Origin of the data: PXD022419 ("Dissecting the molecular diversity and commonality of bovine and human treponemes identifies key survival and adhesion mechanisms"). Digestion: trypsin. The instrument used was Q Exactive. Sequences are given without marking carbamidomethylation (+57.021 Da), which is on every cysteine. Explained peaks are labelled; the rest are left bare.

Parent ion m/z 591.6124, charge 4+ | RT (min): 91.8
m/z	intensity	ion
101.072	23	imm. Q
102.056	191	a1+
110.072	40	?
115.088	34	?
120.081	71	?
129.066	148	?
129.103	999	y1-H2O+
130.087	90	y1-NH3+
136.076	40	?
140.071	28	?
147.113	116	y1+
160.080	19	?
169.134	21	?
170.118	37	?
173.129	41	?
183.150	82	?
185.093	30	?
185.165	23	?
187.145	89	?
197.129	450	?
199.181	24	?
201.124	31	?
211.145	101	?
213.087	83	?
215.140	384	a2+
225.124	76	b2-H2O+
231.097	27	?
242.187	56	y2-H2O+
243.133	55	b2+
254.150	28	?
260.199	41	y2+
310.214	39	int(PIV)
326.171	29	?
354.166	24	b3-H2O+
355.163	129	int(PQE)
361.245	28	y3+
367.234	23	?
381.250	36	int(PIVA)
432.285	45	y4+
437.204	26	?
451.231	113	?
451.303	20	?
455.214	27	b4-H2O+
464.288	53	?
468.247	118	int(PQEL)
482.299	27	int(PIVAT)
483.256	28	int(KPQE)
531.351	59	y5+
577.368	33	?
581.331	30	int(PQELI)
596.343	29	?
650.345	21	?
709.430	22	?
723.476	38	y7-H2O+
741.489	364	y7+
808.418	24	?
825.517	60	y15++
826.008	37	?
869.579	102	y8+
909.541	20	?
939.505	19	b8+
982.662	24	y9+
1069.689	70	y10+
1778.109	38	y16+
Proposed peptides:
1) EIETIKPQELISIKPIVATIK: confident
Calculated monoisotopic mass: 2362.4087 Da
Precursor error: +5.0 ppm
Intensity explained: 64%
Cleavages seen: 13 of 20
Source protein: DNA-directed RNA polymerase subunit beta (rpoB, A0AA87NM94)
Protein positions: 440-460
Stretches of unproven order: E1-I2, E3-I5, P7-Q8, E9-I11, P15-I16